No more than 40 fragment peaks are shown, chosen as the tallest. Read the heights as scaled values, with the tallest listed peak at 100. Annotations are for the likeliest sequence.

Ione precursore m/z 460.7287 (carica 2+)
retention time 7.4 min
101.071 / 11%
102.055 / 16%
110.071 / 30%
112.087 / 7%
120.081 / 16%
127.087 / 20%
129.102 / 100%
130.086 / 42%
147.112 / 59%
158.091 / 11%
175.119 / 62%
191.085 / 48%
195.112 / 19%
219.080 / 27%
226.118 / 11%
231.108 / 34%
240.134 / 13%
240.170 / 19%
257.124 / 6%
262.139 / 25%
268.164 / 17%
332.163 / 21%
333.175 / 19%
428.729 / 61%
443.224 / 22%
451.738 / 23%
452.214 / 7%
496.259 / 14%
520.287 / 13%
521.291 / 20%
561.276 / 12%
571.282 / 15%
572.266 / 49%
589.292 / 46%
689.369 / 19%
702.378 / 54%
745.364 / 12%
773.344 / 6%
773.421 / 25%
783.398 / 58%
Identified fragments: imm. Q (101.07) | y1-H2O (129.10) | y1-NH3 (130.09) | y1 (147.11) | a2 (191.09) | b2 (219.08) | QQ internal (257.12) | y2 (262.14) | b3-CH4SO (268.16) | b3 (332.16) | y3 (333.18) | p-CH4SO^2 (428.73) | y4-H2O (443.22) | p-NH3^2 (452.21) | y5-H2O (571.28) | y5-NH3 (572.27) | y5 (589.29) | y6 (702.38) | y7 (773.42)
First choice: M[+15.9949]AIQQADK
ID confidence: very high, 99%
Modifications: oxidation on M1
Chemical formula: C37H65N11O14S
Precursor error: -0.5 ppm
Intensity explained: 60%
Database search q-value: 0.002

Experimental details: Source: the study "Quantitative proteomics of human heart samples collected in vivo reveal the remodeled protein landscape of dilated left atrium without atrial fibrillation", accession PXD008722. Source species: Homo sapiens. Protein digestion was performed with trypsin. Acquisition details: instrument Q Exactive, fragmentation HCD.